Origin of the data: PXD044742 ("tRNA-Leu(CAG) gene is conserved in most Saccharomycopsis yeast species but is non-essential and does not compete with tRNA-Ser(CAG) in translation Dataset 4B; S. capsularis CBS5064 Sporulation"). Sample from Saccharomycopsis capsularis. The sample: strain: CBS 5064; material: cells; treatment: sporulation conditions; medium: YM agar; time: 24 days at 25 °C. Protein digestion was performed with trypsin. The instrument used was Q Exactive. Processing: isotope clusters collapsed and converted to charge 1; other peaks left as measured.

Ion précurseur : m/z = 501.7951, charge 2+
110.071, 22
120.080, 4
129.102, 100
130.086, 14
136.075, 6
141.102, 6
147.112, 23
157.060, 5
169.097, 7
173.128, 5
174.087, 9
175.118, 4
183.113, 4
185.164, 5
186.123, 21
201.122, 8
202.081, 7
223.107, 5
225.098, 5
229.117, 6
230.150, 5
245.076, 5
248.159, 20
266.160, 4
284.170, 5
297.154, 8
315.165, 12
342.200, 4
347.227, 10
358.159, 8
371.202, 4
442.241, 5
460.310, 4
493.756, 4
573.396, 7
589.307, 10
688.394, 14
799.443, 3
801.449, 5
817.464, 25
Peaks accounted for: y1 +K at 147.11, y2 +T at 248.16, y3 +V at 347.23, y4 +L at 460.31, y5 +L at 573.40, y7 +ED at 817.46, b2 +GK at 186.12, b3 +E at 315.17, y1-H2O at 129.10, y1-NH3 at 130.09, y2-H2O at 230.15, b2-NH3 at 169.10, b3-H2O at 297.15, int DLL at 342.20, int EDL at 358.16
Match: GKEDLLVTK
Chance of being right: 99%
PTMs: none
Chemical formula: C44H79N11O15
Theoretical neutral mass: 1001.5757 Da
Intensity explained: 62%
Bond coverage: 7 of 8
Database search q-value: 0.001
Protein: rRNA 2'-O-methyltransferase fibrillarin (DASC09_015990, A0AAV5QIP0)
Position in protein: 98-106
Measured neutral mass: 1001.576 Da